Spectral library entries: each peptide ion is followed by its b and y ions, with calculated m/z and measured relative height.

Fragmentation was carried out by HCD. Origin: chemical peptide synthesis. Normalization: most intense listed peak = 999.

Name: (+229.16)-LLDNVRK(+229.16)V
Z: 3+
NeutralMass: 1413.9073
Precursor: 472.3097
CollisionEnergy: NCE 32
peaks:
316.226=30 y3²⁺
343.254=100 b1
365.760=40 y4²⁺
422.782=999 y5²⁺
456.338=100 b2
470.793=50 b6²⁺
475.344=200 y2
480.295=30 y6²⁺
536.837=100 y7²⁺
571.365=609 b3
685.408=160 b4
784.477=30 b5

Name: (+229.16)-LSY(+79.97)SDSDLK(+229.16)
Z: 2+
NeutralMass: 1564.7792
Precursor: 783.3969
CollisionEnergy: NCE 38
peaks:
343.254=519 b1
376.276=529 y1
430.286=190 b2
489.360=999 y2
604.387=90 y3
673.316=60 b3
691.419=410 y4
806.446=60 y5
875.375=310 b5
893.478=130 y6
962.407=30 b6
1077.434=460 b7
1136.507=40 y7
1190.518=90 b8
1223.539=150 y8

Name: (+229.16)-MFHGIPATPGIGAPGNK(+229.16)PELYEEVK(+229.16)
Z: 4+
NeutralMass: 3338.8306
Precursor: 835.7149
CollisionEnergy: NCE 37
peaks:
323.173=290 b3²⁺
351.683=689 b4²⁺
361.211=120 b1
376.276=300 y1
408.225=340 b5²⁺
456.752=40 b6²⁺
475.344=160 y2
492.270=90 b7²⁺
508.279=240 b2
542.794=50 b8²⁺
604.387=130 y3
618.340=30 y8²⁺
619.831=70 b10²⁺
621.021=60 y12³⁺
645.338=200 b3
702.359=819 b4
704.884=20 b12²⁺
733.429=110 y4
752.760=50 y17³⁺
786.442=30 y18³⁺
796.969=80 y9²⁺
815.444=879 b5
817.440=80 b15²⁺
853.990=60 y10²⁺
874.461=10 b16²⁺
882.501=80 y11²⁺
896.493=110 y5
912.496=20 b6
931.027=999 y12²⁺
966.546=130 y13²⁺
983.533=80 b7
995.057=330 y14²⁺
1009.577=70 y6
1051.599=70 y15²⁺
1080.109=90 y16²⁺
1084.581=60 b8
1128.636=300 y17²⁺
1138.619=30 y7
1179.159=20 y18²⁺
1235.672=220 y8
1238.655=10 b10
1263.204=20 y20²⁺
1861.047=20 y12

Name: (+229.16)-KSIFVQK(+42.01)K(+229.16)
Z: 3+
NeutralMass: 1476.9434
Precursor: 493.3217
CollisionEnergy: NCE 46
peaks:
223.152=20 b2²⁺
273.694=30 y2²⁺
358.265=30 b1
376.276=999 y1
445.297=749 b2
546.381=460 y2
558.381=619 b3
674.440=140 y3
705.450=220 b4
773.508=50 y4
804.518=20 b5

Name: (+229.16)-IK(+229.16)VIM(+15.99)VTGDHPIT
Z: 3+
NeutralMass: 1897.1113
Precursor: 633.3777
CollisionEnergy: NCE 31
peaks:
233.150=40 y2
330.202=609 y3
343.254=40 b1
350.760=20 b2²⁺
400.294=80 b3²⁺
456.836=130 b4²⁺
467.261=40 y4
530.354=80 b5²⁺
579.888=80 b6²⁺
630.412=90 b7²⁺
658.922=70 b8²⁺
716.436=999 b9²⁺
784.965=889 b10²⁺
912.665=20 b4
1431.865=40 b9

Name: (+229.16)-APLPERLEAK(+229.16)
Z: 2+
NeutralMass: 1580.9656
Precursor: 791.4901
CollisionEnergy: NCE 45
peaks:
301.207=999 b1
376.276=340 y1
398.260=300 b2
423.274=40 y5²⁺
447.313=320 y2
511.344=500 b3
536.322=30 y7²⁺
576.355=190 y3
641.390=50 y9²⁺
689.440=190 y4
737.440=110 b5
845.541=90 y5
893.541=50 b6
1071.636=110 y7
1135.667=80 b8
1184.720=30 y8
1281.773=160 y9

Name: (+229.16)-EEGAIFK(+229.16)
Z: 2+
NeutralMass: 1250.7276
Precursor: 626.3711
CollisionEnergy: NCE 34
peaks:
359.213=999 b1
376.276=869 y1
488.255=739 b2
523.344=879 y2
545.277=270 b3
616.314=979 b4
636.428=559 y3
707.465=160 y4
729.398=899 b5
764.487=739 y5
876.466=450 b6
893.529=819 y6

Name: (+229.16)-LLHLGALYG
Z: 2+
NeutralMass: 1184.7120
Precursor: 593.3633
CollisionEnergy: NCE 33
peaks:
239.103=70 y2
343.254=10 b1
352.187=10 y3
353.744=60 b4²⁺
382.255=460 b5²⁺
417.774=999 b6²⁺
456.338=50 b2
474.316=240 b7²⁺
555.847=30 b8²⁺
593.397=200 b3
706.481=20 b4
763.503=20 b5
834.540=40 b6
947.624=20 b7

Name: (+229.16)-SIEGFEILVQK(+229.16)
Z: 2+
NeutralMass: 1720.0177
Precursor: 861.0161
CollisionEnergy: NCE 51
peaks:
317.202=999 b1
376.276=180 y1
430.286=300 b2
504.334=100 y2
559.329=410 b3
603.403=50 y3
616.350=509 b4
716.487=20 y4
763.419=290 b5
892.461=300 b6
1005.545=30 b7

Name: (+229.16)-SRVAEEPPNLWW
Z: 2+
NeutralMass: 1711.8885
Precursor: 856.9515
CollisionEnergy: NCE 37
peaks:
205.097=30 y1
391.176=60 y2
451.251=140 b6²⁺
473.303=20 b2
499.777=380 b7²⁺
548.303=150 b8²⁺
572.372=10 b3
605.325=999 b9²⁺
643.409=20 b4
661.867=300 b10²⁺
754.907=30 b11²⁺
772.451=100 b5
812.409=80 y6
901.494=230 b6
998.547=20 b7
1209.642=130 b9
1322.727=60 b10

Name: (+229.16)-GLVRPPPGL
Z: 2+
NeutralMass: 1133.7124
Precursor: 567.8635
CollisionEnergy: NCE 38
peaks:
286.176=307 y3
287.192=154 b1
328.226=230 b4²⁺
376.753=77 b5²⁺
383.229=922 y4
400.276=615 b2
425.279=77 b6²⁺
473.805=77 b7²⁺
480.282=999 y5
499.344=461 b3
502.316=154 b8²⁺
655.445=307 b4
735.451=154 y7

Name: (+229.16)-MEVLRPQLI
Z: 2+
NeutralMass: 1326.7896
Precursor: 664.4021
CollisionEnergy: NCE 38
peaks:
132.102=80 y1
245.186=210 y2
361.211=579 b1
373.245=40 y3
429.757=889 b5²⁺
470.297=490 y4
478.283=100 b6²⁺
490.253=839 b2
542.313=380 b7²⁺
589.322=999 b3
598.855=230 b8²⁺
626.398=150 y5
702.406=480 b4
739.482=140 y6
838.551=280 y7
858.507=90 b5
955.560=20 b6
967.594=340 y8
1083.618=20 b7

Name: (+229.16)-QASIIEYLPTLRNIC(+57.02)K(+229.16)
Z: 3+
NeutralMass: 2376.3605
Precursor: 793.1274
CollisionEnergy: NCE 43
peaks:
358.229=999 b1
376.276=440 y1
429.266=480 b2
460.271=40 y5²⁺
516.298=789 b3
516.813=40 y6²⁺
536.306=420 y2
567.337=10 y7²⁺
615.863=130 y8²⁺
629.382=679 b4
649.390=140 y3
672.405=40 y9²⁺
742.466=320 b5
753.937=90 y10²⁺
763.433=220 y4
807.974=20 b12²⁺
818.458=50 y11²⁺
871.509=559 b6
875.000=70 y12²⁺
919.534=20 y5
931.542=20 y13²⁺
975.058=40 y14²⁺
1001.553=20 b15²⁺
1010.577=110 y15²⁺
1032.619=20 y6
1034.572=190 b7
1147.656=70 b8
1230.719=210 y8
1343.803=50 y9
1506.866=40 y10
1635.909=20 y11

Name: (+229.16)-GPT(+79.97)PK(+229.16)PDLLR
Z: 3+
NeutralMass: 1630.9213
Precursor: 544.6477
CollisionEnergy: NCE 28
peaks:
175.119=40 y1
287.192=10 b1
401.287=70 y3
510.288=70 b5²⁺
534.342=999 y7²⁺
565.258=70 b3
613.367=30 y5
616.328=60 b7²⁺
672.870=10 b8²⁺
729.412=20 b9²⁺